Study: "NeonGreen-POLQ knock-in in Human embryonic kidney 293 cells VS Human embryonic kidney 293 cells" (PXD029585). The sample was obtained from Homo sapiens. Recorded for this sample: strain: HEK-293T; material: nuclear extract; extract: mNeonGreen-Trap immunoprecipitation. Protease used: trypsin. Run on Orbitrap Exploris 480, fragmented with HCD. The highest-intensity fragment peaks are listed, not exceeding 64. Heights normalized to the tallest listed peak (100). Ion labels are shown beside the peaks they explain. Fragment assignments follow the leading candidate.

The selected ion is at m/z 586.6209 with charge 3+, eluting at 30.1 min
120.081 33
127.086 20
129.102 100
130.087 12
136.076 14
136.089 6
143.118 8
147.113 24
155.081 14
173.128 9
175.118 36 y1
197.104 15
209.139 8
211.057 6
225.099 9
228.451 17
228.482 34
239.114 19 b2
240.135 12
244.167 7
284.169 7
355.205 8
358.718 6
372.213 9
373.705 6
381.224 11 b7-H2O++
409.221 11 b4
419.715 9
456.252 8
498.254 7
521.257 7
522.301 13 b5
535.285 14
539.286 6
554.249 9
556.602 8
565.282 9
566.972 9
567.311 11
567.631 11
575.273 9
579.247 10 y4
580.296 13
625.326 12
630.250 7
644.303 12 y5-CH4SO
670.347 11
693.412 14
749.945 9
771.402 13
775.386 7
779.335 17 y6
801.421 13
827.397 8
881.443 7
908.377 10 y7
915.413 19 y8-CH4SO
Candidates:
1. HTGILKEAEAEM(+15.99)QER: almost certain
PTMs: oxidation on M12
Calculated mass: 1756.8414 Da
Error: -0.3 ppm
Intensity explained: 20%
Protein: Protein MCM10 homolog (MCM10, Q7L590)
Protein positions: 741-755
Observed mass: 1756.841 Da
Order not shown by the fragments: H1-T2, G3-I4, K6-A8, A10-E11, M12-E14